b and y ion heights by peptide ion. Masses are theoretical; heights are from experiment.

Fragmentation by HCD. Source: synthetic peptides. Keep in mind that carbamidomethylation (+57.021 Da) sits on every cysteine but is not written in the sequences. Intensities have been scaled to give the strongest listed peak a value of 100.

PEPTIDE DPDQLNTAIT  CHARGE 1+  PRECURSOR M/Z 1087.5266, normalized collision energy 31
456.1725 100 b4
569.2566 90 b5
855.3843 61 b8
683.2995 27 b6
784.3472 24 b7
328.1139 19 b3
213.0870 16 b2
968.4683 12 b9

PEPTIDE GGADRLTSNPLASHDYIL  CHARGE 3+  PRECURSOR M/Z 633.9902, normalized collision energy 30
746.8606 100 b15++
828.3923 91 b16++
747.3672 77 y6
132.1019 60 y1
872.4221 49 b9
884.9343 23 b17++
485.2411 13 b10++
245.1860 12 y2
818.4043 12 y7
758.3792 10 b8
1153.5961 8 b12
436.7147 7 b9++
671.3471 6 b7
1240.6281 6 b13
660.3351 5 y5
1028.5411 5 y9
514.7742 4 y9++
689.3471 4 b14++
931.4883 4 y8
1082.5588 4 b11
541.7831 3 b11++
570.2994 3 b6
577.3016 3 b12++
336.1772 2 b7++
115.0502 1 b2
301.1143 1 b4

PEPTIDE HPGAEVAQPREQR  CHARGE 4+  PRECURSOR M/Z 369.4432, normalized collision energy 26
442.7385 100 y7++
343.1906 33 y5++
492.2727 32 y8++
363.1775 21 b4
407.2199 20 y6++
492.2201 18 b5
235.1190 12 b2
292.1404 9 b3
303.1775 8 y2
591.2885 8 b6
556.7940 5 y9++
175.1190 3 y1
434.2180 2 b12+++
662.3256 2 b7
669.3497 2 y12++

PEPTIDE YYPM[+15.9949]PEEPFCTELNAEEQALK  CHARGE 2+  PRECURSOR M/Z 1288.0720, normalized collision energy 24
1125.0087 100 y19++
1002.9646 11 y17++
1649.7839 8 y14
926.3600 4 b7
571.2221 3 b4
1206.5403 3 y20++

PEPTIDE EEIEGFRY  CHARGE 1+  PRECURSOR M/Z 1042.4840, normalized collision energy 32
542.2722 100 y4
784.3988 63 y6
861.4101 50 b7
259.0925 39 b2
913.4414 35 y7
372.1765 14 b3
338.1823 11 y2
501.2191 9 b4